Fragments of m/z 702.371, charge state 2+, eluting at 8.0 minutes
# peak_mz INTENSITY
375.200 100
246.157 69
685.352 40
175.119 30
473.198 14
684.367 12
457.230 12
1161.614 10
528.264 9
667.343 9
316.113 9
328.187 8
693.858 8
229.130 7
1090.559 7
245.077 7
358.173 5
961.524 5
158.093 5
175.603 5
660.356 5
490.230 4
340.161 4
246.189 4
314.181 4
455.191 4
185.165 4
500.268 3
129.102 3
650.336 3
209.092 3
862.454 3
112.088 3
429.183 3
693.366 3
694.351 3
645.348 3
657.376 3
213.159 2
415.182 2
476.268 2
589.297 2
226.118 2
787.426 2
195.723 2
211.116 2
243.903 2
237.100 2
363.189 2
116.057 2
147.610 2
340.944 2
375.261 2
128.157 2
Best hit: NKAEVKEELSEK
Estimated probability: 0.90
Mods: none
Chemical formula: C59H102N16O23
Calculated monoisotopic mass: 1402.7304 Da
Matched intensity: 11%
Precursor neutral mass: 1402.727 Da
Marked peaks:
mz,ion
363.189,y3
476.268,y4
862.454,y7
961.524,y8
1090.559,y9
1161.614,y10
645.348,y11(2+)
314.181,b3
129.102,y1-H2O
226.118,b2-NH3
693.366,prec-H2O(2+)
693.858,prec-NH3(2+)

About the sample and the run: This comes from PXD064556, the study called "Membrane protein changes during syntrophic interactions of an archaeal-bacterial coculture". Organisms in this study: Nitratidesulfovibrio vulgaris str. Hildenborough and Methanococcus maripaludis S2. Recorded for this sample: treatment: monoculture; material: whole cells; medium: CCMA medium, anaerobic, 37 °C; time: stationary phase. Proteins were proteolysed with trypsin. MS/MS on Orbitrap Exploris 480, fragmentation by HCD.